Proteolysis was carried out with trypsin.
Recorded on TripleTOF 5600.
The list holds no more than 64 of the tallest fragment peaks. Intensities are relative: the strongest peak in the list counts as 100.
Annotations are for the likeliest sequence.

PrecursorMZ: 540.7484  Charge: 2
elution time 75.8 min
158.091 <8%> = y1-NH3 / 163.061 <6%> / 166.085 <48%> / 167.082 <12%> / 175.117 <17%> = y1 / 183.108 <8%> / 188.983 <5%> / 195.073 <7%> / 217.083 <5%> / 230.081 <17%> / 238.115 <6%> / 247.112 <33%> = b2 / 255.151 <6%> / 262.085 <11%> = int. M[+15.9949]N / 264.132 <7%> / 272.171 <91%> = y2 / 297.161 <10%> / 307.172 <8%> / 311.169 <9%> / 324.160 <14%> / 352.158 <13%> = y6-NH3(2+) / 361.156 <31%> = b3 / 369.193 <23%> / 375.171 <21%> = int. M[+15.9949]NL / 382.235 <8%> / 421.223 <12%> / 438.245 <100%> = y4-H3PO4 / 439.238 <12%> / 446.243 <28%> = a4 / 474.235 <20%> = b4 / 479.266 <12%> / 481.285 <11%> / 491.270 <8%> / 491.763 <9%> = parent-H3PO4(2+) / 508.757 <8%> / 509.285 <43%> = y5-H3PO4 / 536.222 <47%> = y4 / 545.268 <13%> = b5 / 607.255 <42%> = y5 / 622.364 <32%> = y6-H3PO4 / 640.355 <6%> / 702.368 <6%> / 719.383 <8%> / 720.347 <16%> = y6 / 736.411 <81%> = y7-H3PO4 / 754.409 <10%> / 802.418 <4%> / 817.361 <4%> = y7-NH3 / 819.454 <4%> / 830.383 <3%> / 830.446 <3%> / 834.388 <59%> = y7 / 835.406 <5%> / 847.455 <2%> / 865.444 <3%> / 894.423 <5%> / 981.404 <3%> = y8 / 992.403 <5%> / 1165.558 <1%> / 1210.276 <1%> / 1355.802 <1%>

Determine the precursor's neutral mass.
1079.482 Da, where the mass equals 2 times (m/z − 1.00728).

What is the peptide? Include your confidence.
VM[+15.9949]NLAPS[+79.9663]PR
Est. probability: 99%

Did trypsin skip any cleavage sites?
None present.

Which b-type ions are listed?
b2, b3, b4 and b5.

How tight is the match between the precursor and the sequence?
The m/z calculates to 540.7490, so the error is -1.1 ppm.